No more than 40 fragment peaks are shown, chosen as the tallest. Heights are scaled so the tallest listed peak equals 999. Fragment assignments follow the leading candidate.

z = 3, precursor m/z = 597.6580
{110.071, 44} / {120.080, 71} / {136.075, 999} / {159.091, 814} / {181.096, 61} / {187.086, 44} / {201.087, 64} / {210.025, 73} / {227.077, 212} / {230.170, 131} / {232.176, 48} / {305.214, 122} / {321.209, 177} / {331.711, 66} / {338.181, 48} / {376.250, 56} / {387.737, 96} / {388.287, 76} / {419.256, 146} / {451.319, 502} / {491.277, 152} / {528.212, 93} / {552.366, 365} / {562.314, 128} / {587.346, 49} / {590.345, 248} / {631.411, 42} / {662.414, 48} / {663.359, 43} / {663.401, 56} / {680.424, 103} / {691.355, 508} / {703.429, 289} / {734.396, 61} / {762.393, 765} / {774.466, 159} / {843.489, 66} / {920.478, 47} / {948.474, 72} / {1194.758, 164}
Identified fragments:
451.319  y1
552.366  y2
680.424  y3
843.489  y4
376.250  b1
491.277  b2
562.314  b3
691.355  b4
762.393  b5
948.474  b6
662.414  y3-H2O
663.401  y3-NH3
331.711  y3-H2O++
663.359  a4
734.396  a5
920.478  a6
201.087  internal-AE
136.075  Y immonium
159.091  W immonium
305.214  cleaved tag
Best candidate: (tmtpro)-ADAEAWYQTK(tmtpro) (confidence 99%)
Mods: a TMTpro tag on the N-terminus and a TMTpro tag on K10
Mass error: +1.4 ppm
Share of listed intensity explained: 69%
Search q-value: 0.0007
Observed mass: 1789.952 Da
Stretches of unproven order: none

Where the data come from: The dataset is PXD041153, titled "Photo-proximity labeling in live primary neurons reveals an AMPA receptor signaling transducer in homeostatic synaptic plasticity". Organism of origin: Rattus norvegicus. Protease for the digest: trypsin. What were the spectra measured on? Orbitrap Exploris 480. Note that fragments of known charge are reported as if singly charged.